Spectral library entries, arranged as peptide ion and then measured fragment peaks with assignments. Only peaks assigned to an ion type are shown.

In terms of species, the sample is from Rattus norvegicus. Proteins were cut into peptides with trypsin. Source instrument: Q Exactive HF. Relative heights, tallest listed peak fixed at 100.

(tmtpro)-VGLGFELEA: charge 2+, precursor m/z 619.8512
120.081   67% (Imm-F)
177.102   8% (internal-GF-CO)
201.087   34% (y2-H2O)
205.097   5% (internal-GF)
215.139   12% (internal-EL-CO)
219.097   4% (y2)
225.123   3% (internal-EL-H2O)
243.134   13% (internal-EL)
249.123   1% (internal-FE-CO)
277.118   7% (internal-FE)
305.214   4% (tag ion)
332.182   1% (y3)
334.139   3% (internal-GFE)
376.288   5% (a1)
404.283   20% (b1)
461.304   16% (b2)
546.393   6% (a3)
574.388   26% (b3)
631.409   95% (b4)
750.483   16% (a5)
778.478   56% (b5)
879.525   16% (a6)
889.508   3% (b6-H2O)
907.520   100% (b6)
992.610   2% (a7)
1020.605   5% (b7)
Conf.: almost certain, 99%

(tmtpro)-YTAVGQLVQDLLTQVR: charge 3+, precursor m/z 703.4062
136.076   2% (Imm-Y)
157.097   2% (internal-VG)
158.092   3% (y1-NH3)
175.119   15% (y1)
185.165   4% (internal-LV-CO)
186.087   19% (internal-GQ)
213.160   2% (internal-LV)
228.134   4% (internal-VQ)
230.113   3% (internal-TQ)
244.093   6% (internal-QD)
257.161   2% (y2-NH3)
274.187   7% (y2)
285.155   7% (internal-VGQ)
299.171   3% (internal-GQL)
305.214   2% (tag ion)
343.161   5% (internal-VQD)
357.176   4% (internal-QDL)
402.246   8% (y3)
456.244   3% (internal-LVQD)
468.278   9% (b1)
486.266   3% (y4-NH3)
503.293   29% (y4)
551.314   5% (b2-H2O)
569.325   15% (b2)
612.367   4% (a3)
616.377   24% (y5)
622.351   11% (b3-H2O)
640.362   100% (b3)
711.436   6% (a4)
729.461   39% (y6)
739.430   73% (b4)
796.451   39% (b5)
844.487   48% (y7)
896.515   9% (a6)
924.510   77% (b6)
954.535   12% (y8-H2O)
955.520   16% (y8-NH3)
972.546   84% (y8)
1009.598   3% (a7)
1020.569   3% (b7-NH3)
1037.594   33% (b7)
1054.590   3% (y9-NH3)
1071.615   49% (y9)
1136.663   6% (b8)
1184.699   13% (y10)
1369.779   4% (y12)
1379.747   2% (b10)
Conf.: almost certain, 99%

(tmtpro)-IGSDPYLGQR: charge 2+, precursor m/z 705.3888
136.076   2% (Imm-Y)
158.092   1% (y1-NH3)
175.119   6% (y1)
186.087   1% (internal-GQ)
233.129   1% (internal-PY-CO)
261.123   2% (internal-PY)
299.172   1% (internal-LGQ)
305.214   4% (tag ion)
343.172   1% (y3-NH3)
360.199   1% (y3)
390.304   3% (a1)
418.298   6% (b1)
456.256   1% (y4-NH3)
475.320   1% (b2)
562.352   2% (b3)
677.379   27% (b4)
716.373   5% (y6-NH3)
733.399   100% (y6)
774.433   2% (b5)
848.429   1% (y7)
909.500   1% (a6)
937.495   5% (b6)
992.480   5% (y9)
1050.579   1% (b7)
1409.770   41% (prec)
Conf.: almost certain, 99%